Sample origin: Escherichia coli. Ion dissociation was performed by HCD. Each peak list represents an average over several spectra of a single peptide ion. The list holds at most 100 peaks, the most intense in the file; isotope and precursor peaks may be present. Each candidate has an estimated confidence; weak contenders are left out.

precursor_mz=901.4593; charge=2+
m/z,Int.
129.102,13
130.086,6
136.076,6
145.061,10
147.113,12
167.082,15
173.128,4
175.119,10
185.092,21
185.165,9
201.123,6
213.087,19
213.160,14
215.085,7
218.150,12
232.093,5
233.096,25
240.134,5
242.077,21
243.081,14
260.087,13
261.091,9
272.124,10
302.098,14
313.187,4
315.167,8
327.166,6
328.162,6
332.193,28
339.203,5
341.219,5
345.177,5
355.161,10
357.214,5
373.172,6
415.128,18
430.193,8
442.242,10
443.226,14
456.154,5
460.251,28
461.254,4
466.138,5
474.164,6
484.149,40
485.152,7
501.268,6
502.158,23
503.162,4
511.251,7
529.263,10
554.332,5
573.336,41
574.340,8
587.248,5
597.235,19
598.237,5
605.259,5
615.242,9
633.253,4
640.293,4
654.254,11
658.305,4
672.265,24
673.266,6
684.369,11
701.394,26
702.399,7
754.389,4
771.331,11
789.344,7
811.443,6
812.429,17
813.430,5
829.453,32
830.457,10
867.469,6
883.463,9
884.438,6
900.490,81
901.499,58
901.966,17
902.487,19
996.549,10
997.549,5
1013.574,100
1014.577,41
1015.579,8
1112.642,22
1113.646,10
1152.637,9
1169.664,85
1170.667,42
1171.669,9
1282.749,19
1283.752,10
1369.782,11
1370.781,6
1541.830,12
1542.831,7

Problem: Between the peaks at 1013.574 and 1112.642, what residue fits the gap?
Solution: Difference 99.068, in line with valine (V) (residue mass 99.068).

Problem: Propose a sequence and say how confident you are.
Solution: EMN[Deamidated]GSLGVLAQQLQNAK
Estimated confidence: 0.99

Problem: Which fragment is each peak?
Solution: 129.102 [y1-H2O]; 130.086 [y1-NH3]; 145.061 [int. GS]; 147.113 [y1]; 185.165 [int. VL-CO]; 201.123 [y2-NH3]; 213.160 [int. VL]; 218.150 [y2]; 233.096 [a2]; 242.077 [int. N[Deamidated]GS-H2O]; 260.087 [int. N[Deamidated]GS]; 313.187 [int. LAQ]; 315.167 [y3-NH3]; 328.162 [int. AQQ]; 332.193 [y3]; 341.219 [int. GVLA]; 357.214 [int. SLGV]; 373.172 [int. N[Deamidated]GSL]; 415.128 [b4-H2O]; 442.242 [y4-H2O]; 443.226 [y4-NH3]; 460.251 [y4]; 461.254 [y4 isotope]; 502.158 [b5-H2O]; 503.162 [b5-H2O isotope]; 573.336 [y5]; 574.340 [y5 isotope]; 605.259 [a6]; 615.242 [b6-H2O]; 633.253 [b6]; 672.265 [b7-H2O]; 673.266 [b7-H2O isotope]; 684.369 [y6-NH3]; 701.394 [y6]; 702.399 [y6 isotope]; 771.331 [b8-H2O]; 789.344 [b8]; 812.429 [y7-NH3]; 813.430 [y7-NH3 isotope]; 829.453 [y7]; 830.457 [y7 isotope]; 883.463 [y8-NH3]; 996.549 [y9-NH3]; 997.549 [y9-NH3 isotope]; 1013.574 [y9]; 1014.577 [y9 isotope]; 1015.579 [y9 2nd isotope]; 1112.642 [y10]; 1113.646 [y10 isotope]; 1152.637 [y11-NH3]; 1169.664 [y11]; 1170.667 [y11 isotope]; 1171.669 [y11 2nd isotope]; 1282.749 [y12]; 1283.752 [y12 isotope]; 1369.782 [y13]; 1370.781 [y13 isotope]; 1541.830 [y15]; 1542.831 [y15 isotope]